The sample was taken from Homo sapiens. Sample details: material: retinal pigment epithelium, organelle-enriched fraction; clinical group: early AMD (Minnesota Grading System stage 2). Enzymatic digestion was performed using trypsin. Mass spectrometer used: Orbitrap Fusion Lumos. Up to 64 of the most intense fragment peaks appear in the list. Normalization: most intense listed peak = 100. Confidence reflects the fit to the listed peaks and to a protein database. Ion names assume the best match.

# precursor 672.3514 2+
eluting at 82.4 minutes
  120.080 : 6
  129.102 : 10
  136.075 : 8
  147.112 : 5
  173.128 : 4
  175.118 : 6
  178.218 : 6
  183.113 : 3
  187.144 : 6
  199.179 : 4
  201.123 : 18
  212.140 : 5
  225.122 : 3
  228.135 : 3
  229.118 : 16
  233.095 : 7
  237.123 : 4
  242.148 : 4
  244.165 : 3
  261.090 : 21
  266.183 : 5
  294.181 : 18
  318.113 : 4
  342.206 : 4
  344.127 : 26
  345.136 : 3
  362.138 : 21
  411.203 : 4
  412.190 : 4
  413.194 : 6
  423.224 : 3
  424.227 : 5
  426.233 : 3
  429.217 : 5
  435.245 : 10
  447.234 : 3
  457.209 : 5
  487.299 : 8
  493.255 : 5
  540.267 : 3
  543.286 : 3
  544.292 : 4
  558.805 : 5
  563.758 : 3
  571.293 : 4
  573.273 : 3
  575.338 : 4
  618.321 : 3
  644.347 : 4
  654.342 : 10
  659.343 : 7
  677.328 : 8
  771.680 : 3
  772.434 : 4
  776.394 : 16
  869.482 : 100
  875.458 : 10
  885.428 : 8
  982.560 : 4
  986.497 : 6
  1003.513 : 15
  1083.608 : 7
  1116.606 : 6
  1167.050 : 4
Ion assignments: y1 at 175.12; internal DL-CO at 201.12; internal DL at 229.12; a2 at 233.10; internal LQ at 242.15; b2 at 261.09; b3-H2O at 344.13; b3 at 362.14; y8-H2O^2 at 426.23; y8^2 at 435.25; b4-H2O at 457.21; y4 at 487.30; y6 at 659.34; y7 at 772.43; y8 at 869.48; y9 at 982.56; y10 at 1083.61
Sequence: METIPLGDLQAR
Confidence: 0.99
Not ruled out: none in contention
Mods: none
Elemental formula: C57H98N16O19S
Precursor error: -2.4 ppm
Bonds covered: 7 of 11
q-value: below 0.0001
Source protein: Taperin (TPRN, Q4KMQ1)
Location: 307-318
Observed mass: 1342.688 Da